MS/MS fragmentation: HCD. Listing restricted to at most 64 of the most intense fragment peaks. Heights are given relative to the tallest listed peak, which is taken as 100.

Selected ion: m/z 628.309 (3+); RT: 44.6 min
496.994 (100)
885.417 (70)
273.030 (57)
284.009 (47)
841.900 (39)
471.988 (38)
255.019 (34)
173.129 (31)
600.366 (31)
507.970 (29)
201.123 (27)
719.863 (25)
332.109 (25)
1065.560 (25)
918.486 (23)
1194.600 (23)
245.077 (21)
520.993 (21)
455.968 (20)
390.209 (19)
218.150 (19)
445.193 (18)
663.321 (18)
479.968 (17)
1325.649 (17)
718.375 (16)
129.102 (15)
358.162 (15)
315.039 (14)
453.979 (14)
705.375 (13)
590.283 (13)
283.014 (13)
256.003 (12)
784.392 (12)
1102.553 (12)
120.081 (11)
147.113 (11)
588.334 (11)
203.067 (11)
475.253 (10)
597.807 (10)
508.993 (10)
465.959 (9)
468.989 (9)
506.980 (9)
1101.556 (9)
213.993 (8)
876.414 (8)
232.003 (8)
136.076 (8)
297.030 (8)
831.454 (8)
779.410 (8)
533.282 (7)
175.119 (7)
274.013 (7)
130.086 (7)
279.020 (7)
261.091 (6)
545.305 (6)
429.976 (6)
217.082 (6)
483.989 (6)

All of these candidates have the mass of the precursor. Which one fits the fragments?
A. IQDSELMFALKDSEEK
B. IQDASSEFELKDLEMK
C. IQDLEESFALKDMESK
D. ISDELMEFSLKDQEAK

D, that is, ISDELMEFSLKDQEAK.

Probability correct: 99%
Ions assigned: {"147.11": "y1", "218.15": "y2", "475.25": "y4", "590.28": "y5", "718.38": "y6", "831.45": "y7", "918.49": "y8", "1065.56": "y9", "533.28": "y9(2+)", "1194.60": "y10", "597.81": "y10(2+)", "1325.65": "y11", "663.32": "y11(2+)", "719.86": "y12(2+)", "784.39": "y13(2+)", "841.90": "y14(2+)", "885.42": "y15(2+)", "201.12": "b2", "445.19": "b4", "129.10": "y1-H2O", "130.09": "y1-NH3", "876.41": "y15-H2O(2+)", "173.13": "a2", "332.11": "int(SDE)", "358.16": "int(DEL)", "120.08": "imm(F)"}